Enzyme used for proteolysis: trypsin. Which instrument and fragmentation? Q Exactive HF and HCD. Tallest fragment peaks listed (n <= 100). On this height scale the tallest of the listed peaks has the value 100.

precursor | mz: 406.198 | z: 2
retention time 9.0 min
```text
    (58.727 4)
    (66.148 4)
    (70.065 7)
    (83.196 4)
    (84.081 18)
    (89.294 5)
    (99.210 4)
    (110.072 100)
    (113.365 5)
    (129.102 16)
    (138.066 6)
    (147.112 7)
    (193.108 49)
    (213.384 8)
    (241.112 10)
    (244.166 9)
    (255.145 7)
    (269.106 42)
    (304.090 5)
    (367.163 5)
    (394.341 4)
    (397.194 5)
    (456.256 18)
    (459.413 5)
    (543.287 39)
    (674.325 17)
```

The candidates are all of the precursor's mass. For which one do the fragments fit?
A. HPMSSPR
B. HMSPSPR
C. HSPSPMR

Candidate B: HMSPSPR. The counts of b and y ions that match are 1 for A, 4 for B and 1 for C.

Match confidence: 95%
Assignments:
m/z 70.07: immonium P
m/z 110.07: immonium H
m/z 241.11: a2
m/z 255.15: y2-NH3
m/z 269.11: b2
m/z 397.19: parent-H2O++
m/z 456.26: y4
m/z 543.29: y5
m/z 674.33: y6